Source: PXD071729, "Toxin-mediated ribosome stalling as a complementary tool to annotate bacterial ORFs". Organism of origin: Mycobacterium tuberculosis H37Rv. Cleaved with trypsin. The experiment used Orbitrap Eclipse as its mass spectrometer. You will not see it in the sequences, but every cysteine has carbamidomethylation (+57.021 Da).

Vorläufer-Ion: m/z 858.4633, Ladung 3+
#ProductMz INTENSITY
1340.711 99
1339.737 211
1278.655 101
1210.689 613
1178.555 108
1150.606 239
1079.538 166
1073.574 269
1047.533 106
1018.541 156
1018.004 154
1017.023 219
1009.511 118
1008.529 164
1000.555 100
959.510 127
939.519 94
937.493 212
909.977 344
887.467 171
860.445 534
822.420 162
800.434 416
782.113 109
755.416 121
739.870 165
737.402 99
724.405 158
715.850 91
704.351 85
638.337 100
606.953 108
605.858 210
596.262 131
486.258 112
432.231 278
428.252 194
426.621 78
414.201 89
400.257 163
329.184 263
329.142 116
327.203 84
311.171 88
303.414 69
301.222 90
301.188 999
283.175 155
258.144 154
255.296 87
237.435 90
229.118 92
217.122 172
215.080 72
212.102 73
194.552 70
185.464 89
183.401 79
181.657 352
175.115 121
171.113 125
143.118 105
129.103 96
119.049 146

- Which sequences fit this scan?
  VATGVLDVVGALAEQAAAHPSAIMPGK (confident)

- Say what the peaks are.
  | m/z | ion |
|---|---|
| 129.10 | y1-H2O |
| 143.12 | a2 |
| 171.11 | b2 |
| 229.12 | internal LD |
| 258.14 | internal TGV |
| 283.18 | y3-H2O |
| 301.19 | y3 |
| 311.17 | b4-H2O |
| 327.20 | internal VVGA |
| 329.18 | b4 |
| 400.26 | a5 |
| 428.25 | b5 |
| 432.23 | y4 |
| 704.35 | y14^2+ |
| 739.87 | y15^2+ |
| 755.42 | b8 |
| 800.43 | y8 |
| 860.45 | y18^2+ |
| 887.47 | b19^2+ |
| 909.98 | y19^2+ |
| 937.49 | y9 |
| 959.51 | y20^2+ |
| 1008.53 | y10 |
| 1017.02 | y21^2+ |
| 1073.57 | y22^2+ |
| 1150.61 | y12 |
| 1278.66 | y13 |

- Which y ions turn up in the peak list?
  y3, y4, y8, y9, y10, y12, y13, y14, y15, y18, y19, y20, y21 and y22.